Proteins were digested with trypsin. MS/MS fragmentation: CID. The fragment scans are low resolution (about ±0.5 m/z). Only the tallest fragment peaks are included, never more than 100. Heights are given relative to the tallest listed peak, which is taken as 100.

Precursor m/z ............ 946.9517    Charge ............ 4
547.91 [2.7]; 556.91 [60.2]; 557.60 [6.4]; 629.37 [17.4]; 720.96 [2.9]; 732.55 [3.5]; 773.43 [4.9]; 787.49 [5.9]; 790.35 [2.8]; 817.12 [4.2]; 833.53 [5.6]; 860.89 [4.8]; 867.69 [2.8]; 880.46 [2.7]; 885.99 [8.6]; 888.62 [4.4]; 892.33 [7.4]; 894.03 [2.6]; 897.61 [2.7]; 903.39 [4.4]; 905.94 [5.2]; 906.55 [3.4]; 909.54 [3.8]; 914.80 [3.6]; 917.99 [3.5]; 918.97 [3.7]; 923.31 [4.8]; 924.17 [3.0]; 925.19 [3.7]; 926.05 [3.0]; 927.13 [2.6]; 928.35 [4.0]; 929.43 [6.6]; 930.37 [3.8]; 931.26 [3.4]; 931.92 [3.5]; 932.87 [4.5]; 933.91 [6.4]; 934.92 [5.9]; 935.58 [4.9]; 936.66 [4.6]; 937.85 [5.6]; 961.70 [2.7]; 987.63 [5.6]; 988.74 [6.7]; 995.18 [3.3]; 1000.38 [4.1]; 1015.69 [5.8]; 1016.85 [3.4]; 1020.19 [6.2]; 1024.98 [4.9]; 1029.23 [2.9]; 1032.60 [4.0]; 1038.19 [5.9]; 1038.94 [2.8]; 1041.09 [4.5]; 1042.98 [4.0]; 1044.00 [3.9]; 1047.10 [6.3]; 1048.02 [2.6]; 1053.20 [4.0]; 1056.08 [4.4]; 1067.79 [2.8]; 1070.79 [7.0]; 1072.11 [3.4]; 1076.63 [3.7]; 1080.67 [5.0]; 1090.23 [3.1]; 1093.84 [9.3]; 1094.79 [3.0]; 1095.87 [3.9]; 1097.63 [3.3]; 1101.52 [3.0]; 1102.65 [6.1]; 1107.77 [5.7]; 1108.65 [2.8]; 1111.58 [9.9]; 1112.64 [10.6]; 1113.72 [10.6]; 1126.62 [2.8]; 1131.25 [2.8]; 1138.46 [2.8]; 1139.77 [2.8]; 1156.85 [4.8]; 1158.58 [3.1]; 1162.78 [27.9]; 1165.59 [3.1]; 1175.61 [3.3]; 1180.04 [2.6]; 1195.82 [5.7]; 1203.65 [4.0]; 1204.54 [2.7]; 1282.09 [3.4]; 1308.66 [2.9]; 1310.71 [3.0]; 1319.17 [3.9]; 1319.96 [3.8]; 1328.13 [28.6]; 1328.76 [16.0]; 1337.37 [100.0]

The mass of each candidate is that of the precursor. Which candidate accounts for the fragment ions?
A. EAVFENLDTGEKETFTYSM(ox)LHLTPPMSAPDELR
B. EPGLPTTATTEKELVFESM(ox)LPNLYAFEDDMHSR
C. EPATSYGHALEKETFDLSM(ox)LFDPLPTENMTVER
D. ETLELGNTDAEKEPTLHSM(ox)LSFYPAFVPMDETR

A
The matched b and y ions number 27 for A, 8 for B, 10 for C and 9 for D.

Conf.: 0.98
Fragment assignments: 1337.37 b23²⁺; 556.91 y10²⁺; 1328.13 b23-H2O²⁺; 629.37 y5; 1113.72 y29³⁺; 1112.64 y10; 1111.58 y19²⁺; 885.99 b23-H2O³⁺; 787.49 y7; 1076.63 b10